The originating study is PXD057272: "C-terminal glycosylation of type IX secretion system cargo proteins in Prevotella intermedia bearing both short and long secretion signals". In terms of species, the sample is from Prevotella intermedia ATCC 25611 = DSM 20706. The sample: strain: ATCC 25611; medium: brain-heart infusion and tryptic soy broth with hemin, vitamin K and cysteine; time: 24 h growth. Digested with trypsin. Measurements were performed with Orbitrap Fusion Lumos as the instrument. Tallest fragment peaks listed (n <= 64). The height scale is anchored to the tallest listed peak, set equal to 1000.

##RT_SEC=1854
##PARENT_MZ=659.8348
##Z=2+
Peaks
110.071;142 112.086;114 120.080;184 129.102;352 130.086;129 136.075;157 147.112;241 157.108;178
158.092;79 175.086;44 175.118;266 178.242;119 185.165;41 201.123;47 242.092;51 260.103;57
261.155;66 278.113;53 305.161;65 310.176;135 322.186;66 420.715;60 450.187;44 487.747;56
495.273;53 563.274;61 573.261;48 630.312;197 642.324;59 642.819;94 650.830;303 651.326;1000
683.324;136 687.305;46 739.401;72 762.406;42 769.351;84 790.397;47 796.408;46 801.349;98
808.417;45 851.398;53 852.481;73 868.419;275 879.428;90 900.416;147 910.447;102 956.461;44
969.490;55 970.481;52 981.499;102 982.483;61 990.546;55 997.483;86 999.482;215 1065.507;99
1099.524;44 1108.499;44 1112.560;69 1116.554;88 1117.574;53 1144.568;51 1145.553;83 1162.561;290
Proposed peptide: RPWGGELNSFR, 99%
Mods: none
Molecular formula: C59H87N19O16
Monoisotopic mass: 1317.6578 Da
Error: -2.1 ppm
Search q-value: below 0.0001
Order not fixed by the main ion series: G4-E6
Interpreted peaks: 112.086 [imm R-NH3], 120.080 [imm F], 157.108 [y1-H2O], 158.092 [y1-NH3], 175.118 [y1], 305.161 [y2-NH3], 322.186 [y2], 650.830 [precursor-H2O 2+], 651.326 [precursor-NH3 2+], 683.324 [b6], 796.408 [b7], 879.428 [y8], 910.447 [b8], 969.490 [a9], 997.483 [b9], 1065.507 [y9], 1162.561 [y10]